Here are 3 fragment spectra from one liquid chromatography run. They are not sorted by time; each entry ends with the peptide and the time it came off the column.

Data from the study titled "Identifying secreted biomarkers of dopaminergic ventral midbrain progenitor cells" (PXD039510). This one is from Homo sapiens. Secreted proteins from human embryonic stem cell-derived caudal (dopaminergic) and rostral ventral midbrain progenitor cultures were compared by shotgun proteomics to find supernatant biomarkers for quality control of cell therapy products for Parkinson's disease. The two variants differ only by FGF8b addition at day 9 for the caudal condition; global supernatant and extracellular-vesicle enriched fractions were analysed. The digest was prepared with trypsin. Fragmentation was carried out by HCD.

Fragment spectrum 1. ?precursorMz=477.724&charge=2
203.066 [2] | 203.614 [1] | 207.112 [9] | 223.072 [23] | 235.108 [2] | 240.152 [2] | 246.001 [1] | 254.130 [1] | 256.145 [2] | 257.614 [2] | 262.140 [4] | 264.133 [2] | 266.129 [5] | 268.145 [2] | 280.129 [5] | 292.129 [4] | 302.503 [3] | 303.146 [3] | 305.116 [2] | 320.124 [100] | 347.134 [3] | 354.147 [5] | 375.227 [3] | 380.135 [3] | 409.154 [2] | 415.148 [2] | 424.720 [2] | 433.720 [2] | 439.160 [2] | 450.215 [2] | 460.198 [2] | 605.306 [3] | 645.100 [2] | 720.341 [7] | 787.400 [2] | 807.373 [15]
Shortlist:
* FSDETLDK, 0.99
Marked peaks:
- 207.11: a2
- 235.11: b2
- 262.14: y2
- 375.23: y3
- 720.34: y6
- 807.37: y7
RT: 36.0 min

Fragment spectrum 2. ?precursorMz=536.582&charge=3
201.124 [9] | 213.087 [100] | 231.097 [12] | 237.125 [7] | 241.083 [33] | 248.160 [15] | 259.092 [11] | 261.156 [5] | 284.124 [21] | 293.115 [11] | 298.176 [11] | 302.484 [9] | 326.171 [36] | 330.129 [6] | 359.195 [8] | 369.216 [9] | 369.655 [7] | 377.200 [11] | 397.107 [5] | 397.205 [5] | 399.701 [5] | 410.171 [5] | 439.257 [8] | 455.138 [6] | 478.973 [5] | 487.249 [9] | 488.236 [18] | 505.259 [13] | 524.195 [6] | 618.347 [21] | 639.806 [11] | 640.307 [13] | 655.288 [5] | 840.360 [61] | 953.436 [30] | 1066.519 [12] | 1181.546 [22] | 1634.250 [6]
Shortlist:
* EEAPDILC(cys)LQETK, 0.90
Marked peaks:
- 213.09: int. PD
- 231.10: a2
- 241.08: b2-H2O
- 248.16: y2
- 259.09: b2
- 284.12: int. APD
- 326.17: int. PDI
- 330.13: b3
- 359.20: y3-H2O
- 377.20: y3
- 397.21: int. APDI
- 439.26: int. PDIL
- 487.25: y4-H2O
- 488.24: y4-NH3
- 505.26: y4
- 524.20: b5-H2O
- 618.35: y5
- 639.81: y10++
- 640.31: y10++ isotope
- 655.29: b6
- 840.36: y6
- 953.44: y7
- 1066.52: y8
- 1181.55: y9
RT: 86.6 min

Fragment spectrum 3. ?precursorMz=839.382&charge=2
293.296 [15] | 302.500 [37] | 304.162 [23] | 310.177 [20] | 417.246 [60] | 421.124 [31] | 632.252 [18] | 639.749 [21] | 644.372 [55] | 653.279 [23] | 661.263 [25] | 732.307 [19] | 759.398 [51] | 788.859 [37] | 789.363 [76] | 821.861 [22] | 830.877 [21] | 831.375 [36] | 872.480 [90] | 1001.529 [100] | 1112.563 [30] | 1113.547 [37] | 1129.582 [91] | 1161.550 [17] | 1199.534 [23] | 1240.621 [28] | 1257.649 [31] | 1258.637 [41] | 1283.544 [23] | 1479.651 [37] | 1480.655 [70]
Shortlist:
* TPC(cys)QQELDQVLER, 0.90
Marked peaks:
- 304.16: y2
- 417.25: y3
- 421.12: b3
- 644.37: y5
- 759.40: y6
- 788.86: y12++
- 830.88: precursor-NH3++
- 831.38: precursor-NH3++ isotope
- 872.48: y7
- 1001.53: y8
- 1112.56: y9-NH3
- 1129.58: y9
- 1240.62: y10-NH3
- 1257.65: y10
- 1479.65: y11
RT: 73.1 min